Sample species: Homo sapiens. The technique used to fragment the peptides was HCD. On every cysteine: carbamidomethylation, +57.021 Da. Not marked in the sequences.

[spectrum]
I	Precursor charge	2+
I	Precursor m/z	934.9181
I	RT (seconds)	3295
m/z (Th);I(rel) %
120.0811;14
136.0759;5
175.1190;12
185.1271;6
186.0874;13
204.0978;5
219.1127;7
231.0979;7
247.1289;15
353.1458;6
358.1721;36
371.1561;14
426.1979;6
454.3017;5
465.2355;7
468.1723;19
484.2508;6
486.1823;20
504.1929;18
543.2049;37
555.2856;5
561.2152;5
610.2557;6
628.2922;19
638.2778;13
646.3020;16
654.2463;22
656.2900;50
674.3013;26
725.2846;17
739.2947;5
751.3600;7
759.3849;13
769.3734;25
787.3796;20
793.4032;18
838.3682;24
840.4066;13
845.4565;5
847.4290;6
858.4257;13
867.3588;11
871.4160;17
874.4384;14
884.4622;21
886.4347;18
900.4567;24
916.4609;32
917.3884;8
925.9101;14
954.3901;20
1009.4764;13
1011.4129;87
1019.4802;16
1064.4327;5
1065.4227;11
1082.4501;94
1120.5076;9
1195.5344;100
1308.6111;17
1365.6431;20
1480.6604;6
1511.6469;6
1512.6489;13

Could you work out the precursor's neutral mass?
Computed: 1867.822 Da. Method: (m/z − 1.00728) × 2.

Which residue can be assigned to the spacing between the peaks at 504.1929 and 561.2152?
For a gap of 57.0223, the match is glycine (G), with residue mass 57.0215.

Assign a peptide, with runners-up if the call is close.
{"ETGTDGILAGSQEHDPGQG": 0.99}

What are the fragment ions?
1195.5344 y12, 1082.4501 y11, 1011.4129 y10, 656.2900 b7-H2O, 543.2049 b6-H2O, 358.1721 y4, 674.3013 b7, 769.3734 b8-H2O, 954.3901 y9, 486.1823 b5-H2O, 1365.6431 y14, 787.3796 b8, 504.1929 b5, 1308.6111 y13, 646.3020 y13-NH3++, 371.1561 b4-H2O, 925.9101 precursor-H2O++, 840.4066 b9-H2O, 858.4257 b9, 186.0874 y2-H2O, 759.3849 a8, 1065.4227 y11-NH3, 867.3588 y8, 231.0979 b2, 1511.6469 b15, 610.2557 y6, 1480.6604 y15, 185.1271 internal-LA, 561.2152 b6, 1064.4327 y11-H2O, 739.2947 y7, 204.0978 y2

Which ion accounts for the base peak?
m/z: 1195.5344 | Ion: y12 | Description: the last 12 residues (LAGSQEHDPGQG), charge 1+

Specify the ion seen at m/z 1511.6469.
The peak at m/z 1511.6469 is assigned to b15, which represents the first 15 residues (ETGTDGILAGSQEHD), charge 1+.

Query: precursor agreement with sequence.
The deviation from the calculated m/z of 934.9165 is +1.7 ppm.

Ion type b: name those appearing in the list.
b2, b5, b6, b7, b8, b9 and b15.